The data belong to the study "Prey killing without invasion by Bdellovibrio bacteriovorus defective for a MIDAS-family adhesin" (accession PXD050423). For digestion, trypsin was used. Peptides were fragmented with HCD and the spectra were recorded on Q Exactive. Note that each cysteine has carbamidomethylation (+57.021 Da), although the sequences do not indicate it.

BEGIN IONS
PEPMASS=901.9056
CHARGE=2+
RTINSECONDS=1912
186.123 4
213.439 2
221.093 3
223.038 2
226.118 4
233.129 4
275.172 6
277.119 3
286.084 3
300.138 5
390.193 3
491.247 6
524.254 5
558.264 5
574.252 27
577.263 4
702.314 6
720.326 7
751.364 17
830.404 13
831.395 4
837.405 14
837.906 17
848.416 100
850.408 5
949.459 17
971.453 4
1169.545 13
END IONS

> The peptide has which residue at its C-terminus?
Lysine, i.e. K.

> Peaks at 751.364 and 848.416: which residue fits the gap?
For a gap of 97.052, the match is proline (P), with residue mass 97.053.

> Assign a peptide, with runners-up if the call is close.
#1 GNMPAYGYTPPYTDGAK	confident, 99%

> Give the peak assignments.
ion	m/z
int. YG	221.093
y3	275.172
b3-17	286.084
int. MPA	300.138
y4	390.193
y5	491.247
int. PPYTD	574.252
y13^2	702.314
y7	751.364
y8-18	830.404
y8-17	831.395
y8	848.416
y9	949.459
y11	1169.545

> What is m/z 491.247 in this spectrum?
Ion y5 is the peak at m/z 491.247: the last 5 residues (TDGAK), charge 1+.

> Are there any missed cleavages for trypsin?
None were missed.

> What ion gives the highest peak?
Ion: y8. m/z: 848.416. Corresponds to the last 8 residues (PPYTDGAK), charge 1+.